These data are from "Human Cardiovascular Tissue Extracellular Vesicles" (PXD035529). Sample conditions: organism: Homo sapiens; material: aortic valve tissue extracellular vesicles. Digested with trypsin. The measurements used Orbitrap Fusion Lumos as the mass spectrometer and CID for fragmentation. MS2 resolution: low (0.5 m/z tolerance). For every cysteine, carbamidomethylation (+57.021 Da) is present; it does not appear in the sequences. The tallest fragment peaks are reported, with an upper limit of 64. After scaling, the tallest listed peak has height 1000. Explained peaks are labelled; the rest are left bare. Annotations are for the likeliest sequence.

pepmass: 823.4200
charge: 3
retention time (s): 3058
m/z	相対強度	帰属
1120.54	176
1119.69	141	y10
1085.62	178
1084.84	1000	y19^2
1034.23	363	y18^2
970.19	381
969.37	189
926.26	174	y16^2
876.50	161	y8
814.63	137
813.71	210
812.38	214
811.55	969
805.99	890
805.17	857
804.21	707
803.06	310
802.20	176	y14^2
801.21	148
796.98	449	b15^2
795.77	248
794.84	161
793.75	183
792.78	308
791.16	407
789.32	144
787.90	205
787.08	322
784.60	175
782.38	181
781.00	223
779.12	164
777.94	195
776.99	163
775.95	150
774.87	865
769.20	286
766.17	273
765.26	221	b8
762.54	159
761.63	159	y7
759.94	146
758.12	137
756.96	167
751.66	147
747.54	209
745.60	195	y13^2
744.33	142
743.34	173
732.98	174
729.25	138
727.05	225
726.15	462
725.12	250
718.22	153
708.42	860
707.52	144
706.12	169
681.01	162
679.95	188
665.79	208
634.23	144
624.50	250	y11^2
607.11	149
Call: GATATESFTIEIKNEDTTTPITK 99%
Modified residues: none
Formula: C106H174N26O41
Monoisotopic mass: 2467.2330 Da
Precursor error: +2.1 ppm
Matched intensity: 18%
Cleavages seen: 10 of 22
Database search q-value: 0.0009
From protein: Collagenase ColG (colG, Q9X721)
Position in protein: 867-889
Organism: Hathewaya histolytica
Order taken from the database: G1-A4, E6-S7, E11-I12, N14-E15, T17-K23